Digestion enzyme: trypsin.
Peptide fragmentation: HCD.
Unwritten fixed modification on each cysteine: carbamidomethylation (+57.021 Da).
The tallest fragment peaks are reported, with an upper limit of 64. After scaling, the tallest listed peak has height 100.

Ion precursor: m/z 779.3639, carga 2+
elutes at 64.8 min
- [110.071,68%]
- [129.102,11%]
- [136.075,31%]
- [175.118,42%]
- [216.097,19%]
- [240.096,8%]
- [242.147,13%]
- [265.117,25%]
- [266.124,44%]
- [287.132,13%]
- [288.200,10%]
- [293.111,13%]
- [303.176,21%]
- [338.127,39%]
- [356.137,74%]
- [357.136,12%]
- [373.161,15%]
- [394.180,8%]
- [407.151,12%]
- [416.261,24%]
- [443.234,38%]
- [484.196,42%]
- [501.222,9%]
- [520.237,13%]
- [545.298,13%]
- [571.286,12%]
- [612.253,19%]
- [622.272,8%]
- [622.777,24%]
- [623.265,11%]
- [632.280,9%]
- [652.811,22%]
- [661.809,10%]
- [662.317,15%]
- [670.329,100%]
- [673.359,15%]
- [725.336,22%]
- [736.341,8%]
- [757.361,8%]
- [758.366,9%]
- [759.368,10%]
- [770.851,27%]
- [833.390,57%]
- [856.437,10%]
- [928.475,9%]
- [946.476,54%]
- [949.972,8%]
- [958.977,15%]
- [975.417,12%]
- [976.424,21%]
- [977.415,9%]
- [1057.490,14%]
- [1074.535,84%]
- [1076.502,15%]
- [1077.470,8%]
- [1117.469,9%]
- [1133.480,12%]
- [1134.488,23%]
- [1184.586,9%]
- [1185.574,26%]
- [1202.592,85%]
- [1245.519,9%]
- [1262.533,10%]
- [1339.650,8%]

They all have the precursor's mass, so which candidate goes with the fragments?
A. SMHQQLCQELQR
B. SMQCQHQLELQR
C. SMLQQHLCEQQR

Best fit: A

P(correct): 99%
Fragment matches:
- 670.329: y10^2
- 1202.592: y9
- 1074.535: y8
- 356.137: b3
- 110.071: imm. H
- 833.390: y6
- 946.476: y7
- 266.124: internal HQ
- 484.196: b4
- 175.118: y1
- 338.127: b3-H2O
- 770.851: precursor-NH3^2
- 1185.574: y9-NH3
- 416.261: y3
- 725.336: b6
- 303.176: y2
- 612.253: b5
- 673.359: y5
- 545.298: y4
- 242.147: internal QL
- 661.809: y10-NH3^2
- 1184.586: y9-H2O
- 1339.650: y10
- 394.180: internal HQQ